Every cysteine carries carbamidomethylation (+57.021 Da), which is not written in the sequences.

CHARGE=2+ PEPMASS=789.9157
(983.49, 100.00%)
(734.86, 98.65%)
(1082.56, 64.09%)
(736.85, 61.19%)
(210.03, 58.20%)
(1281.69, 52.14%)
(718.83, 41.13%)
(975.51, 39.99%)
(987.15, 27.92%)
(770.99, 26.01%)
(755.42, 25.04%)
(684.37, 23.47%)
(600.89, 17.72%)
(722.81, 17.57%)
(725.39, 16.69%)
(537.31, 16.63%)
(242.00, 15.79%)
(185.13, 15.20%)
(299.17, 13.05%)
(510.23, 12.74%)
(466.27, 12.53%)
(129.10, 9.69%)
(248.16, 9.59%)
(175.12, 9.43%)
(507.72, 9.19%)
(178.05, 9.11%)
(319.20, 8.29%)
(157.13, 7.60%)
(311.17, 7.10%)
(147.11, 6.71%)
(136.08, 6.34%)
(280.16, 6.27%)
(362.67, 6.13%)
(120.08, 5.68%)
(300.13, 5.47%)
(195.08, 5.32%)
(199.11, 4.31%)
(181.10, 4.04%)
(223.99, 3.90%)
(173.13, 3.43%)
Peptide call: LANPTVNNAFAFATK (secure, 99%)
Modified residues: none
Theoretical neutral mass: 1577.8202 Da
Error: -2.1 ppm
Bond coverage: 11 of 14
Observed mass: 1577.817 Da
Order not shown by the fragments: L1-A2, P4-T5
Ions assigned: 120.08 immonium F | 129.10 y1-H2O | 147.11 y1 | 157.13 a2 | 185.13 b2 | 248.16 y2 | 299.17 b3 | 300.13 internal NNA | 319.20 y3 | 466.27 y4 | 537.31 y5 | 684.37 y6 | 755.42 y7 | 983.49 y9 | 1082.56 y10

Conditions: Derived from Chlamydomonas reinhardtii. Lipid droplets were isolated from nitrogen-starved Chlamydomonas reinhardtii wild type and two abhd1 insertional knockout mutants. Label-free proteomics compares the LD protein composition between the mutants and wild type, with three replicates each. Conditions of this sample: material: isolated lipid droplets; treatment: nitrogen starvation; genotype: wild type. Digestion protease: trypsin. Mass spectrometer: Q Exactive HF.